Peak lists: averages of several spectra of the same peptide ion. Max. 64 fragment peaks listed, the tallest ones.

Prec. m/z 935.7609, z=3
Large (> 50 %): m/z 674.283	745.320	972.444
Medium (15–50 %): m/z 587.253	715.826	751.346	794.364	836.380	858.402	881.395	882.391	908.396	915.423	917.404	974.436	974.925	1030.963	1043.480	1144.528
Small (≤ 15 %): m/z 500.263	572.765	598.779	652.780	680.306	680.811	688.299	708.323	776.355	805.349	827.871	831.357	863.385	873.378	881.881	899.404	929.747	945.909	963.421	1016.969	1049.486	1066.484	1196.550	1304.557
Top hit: EKIEMYSPAFYAAC[+57.0215]TAGGIASC[+57.0215]GLTH
Chance of being right: 0.99
Mods: carbamidomethylation on C14 and carbamidomethylation on C22 | Monoisotopic mass: 2804.2608 Da | Residues whose order the peaks leave open: E1-E4, M5-Y6, P8-A9, C22-H26
Peak identities:
500.263,b4
572.765,y12^2+
587.253,y5
598.779,b10^2+
652.780,y13^2+
674.283,y6
680.306,b11^2+
680.811,b11^2+ isotope
688.299,y14^2+
715.826,b12^2+
745.320,y7
751.346,b13^2+
776.355,b6-18
794.364,b6
805.349,y16^2+
831.357,b14^2+
858.402,y8
863.385,b7-18
881.395,b7
881.881,b15^2+
882.391,b15^2+ isotope
908.396,b16-18^2+
915.423,y9
917.404,b16^2+
929.747,parent-18^3+
945.909,b17^2+
972.444,y10
1030.963,b19^2+
1043.480,y11
1049.486,b9
1066.484,b20^2+
1144.528,y12
1196.550,b10
1304.557,y13

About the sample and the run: This sample is of Zea mays origin. For these spectra the fragmentation method was CID.